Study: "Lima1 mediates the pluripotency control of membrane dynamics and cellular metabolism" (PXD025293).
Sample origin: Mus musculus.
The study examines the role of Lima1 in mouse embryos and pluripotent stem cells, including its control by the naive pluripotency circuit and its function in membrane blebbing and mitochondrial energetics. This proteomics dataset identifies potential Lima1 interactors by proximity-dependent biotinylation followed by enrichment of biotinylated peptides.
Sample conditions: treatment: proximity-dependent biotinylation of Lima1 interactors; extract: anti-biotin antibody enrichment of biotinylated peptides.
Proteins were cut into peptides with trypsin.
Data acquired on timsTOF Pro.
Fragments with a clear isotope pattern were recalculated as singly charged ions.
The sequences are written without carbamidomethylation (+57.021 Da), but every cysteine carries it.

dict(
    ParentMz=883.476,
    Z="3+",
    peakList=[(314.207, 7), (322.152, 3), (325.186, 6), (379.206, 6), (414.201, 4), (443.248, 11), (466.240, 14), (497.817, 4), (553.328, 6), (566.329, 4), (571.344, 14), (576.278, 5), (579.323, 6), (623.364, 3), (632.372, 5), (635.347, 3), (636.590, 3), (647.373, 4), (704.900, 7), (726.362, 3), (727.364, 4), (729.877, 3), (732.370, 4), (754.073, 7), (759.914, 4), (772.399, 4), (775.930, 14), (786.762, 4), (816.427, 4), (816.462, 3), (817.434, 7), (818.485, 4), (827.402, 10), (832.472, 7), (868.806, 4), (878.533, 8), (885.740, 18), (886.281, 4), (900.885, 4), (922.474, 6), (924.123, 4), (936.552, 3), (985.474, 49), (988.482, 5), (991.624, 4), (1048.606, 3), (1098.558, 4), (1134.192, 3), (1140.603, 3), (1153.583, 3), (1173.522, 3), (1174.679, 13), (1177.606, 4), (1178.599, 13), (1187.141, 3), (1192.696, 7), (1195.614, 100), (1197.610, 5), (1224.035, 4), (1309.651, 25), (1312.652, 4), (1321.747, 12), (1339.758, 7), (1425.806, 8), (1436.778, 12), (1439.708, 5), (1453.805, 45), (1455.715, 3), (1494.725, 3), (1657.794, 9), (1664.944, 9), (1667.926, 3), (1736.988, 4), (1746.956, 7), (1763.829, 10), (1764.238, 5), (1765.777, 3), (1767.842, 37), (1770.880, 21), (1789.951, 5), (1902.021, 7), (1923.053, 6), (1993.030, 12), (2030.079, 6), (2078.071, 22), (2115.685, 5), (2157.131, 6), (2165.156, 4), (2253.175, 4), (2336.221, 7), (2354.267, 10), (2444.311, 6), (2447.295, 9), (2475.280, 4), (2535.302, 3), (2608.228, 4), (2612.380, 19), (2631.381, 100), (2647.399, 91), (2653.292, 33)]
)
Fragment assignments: 379.206 [y3+ +GFR], 466.240 [y4+ +S], 579.323 [y5+ +L], 726.362 [y6+ +M[Oxidation]], 827.402 [y7+ +T], 414.201 [y7++], 985.474 [y9+ +TG], 1098.558 [y10+ +I], 1195.614 [y11+ +P], 1309.651 [y12+ +N], 1657.794 [y16+], 1770.880 [y17+ +L], 2078.071 [y20+ +PPI], 314.207 [b3+ +SLI], 443.248 [b4+ +E], 571.344 [b5+ +K], 878.533 [b8+ +PPI], 991.624 [b9+ +L], 553.328 [b11++ +GG], 1192.696 [b12+ +S], 1339.758 [b13+ +F], 1453.805 [b14+ +N], 775.930 [b15++ +P], 832.472 [b16++ +I], 1923.053 [b19+ +TGT], 1177.606 [y11-H2O+], 1439.708 [y13-NH3+], 1174.679 [b12-H2O+], 1321.747 [b13-H2O+], 1436.778 [b14-NH3+], 2165.156 [b21-H2O+], 2253.175 [b22-NH3+], 1425.806 [a14+], 325.186 [int NPI]
Peptide call: SLIEKPPILGGSFNPITGTM[Oxidation]LSGFR
Probability correct: 0.99
Also possible: n/a
Modified residues: oxidation on M20
Theoretical neutral mass: 2647.4044 Da
Explained intensity: 45%
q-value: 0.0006
Protein match: Mediator of RNA polymerase II transcription subunit 19 (Med19, Q8C1S0)
Position in protein: 129-153
Organism: Mus musculus